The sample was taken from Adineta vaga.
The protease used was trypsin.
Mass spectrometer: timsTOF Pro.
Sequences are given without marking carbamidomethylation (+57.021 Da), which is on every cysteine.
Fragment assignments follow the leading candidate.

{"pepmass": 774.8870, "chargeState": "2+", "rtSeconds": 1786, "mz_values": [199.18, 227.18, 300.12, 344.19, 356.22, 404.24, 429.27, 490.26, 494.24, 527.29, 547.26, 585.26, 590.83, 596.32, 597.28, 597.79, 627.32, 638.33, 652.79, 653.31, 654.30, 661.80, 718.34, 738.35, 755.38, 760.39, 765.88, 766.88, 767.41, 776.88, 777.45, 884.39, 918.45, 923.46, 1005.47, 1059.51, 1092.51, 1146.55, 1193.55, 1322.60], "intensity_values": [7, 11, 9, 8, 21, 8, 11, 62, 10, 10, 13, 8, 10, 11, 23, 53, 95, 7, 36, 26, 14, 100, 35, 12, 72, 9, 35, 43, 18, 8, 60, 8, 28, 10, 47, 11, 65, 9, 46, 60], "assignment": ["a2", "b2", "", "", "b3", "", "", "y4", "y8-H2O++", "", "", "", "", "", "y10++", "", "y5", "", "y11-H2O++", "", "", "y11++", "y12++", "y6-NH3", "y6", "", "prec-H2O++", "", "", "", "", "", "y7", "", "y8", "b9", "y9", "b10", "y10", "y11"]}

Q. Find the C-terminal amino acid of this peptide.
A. Arginine, R.

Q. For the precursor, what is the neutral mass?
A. 1547.759 Da, i.e. (m/z − 1.00728) × 2.

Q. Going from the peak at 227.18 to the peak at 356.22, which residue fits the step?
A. The gap amounts to 129.04; the matching residue is glutamate (E) at residue mass 129.04.

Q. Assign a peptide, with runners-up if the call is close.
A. LIETSSYQHSLDR (0.99)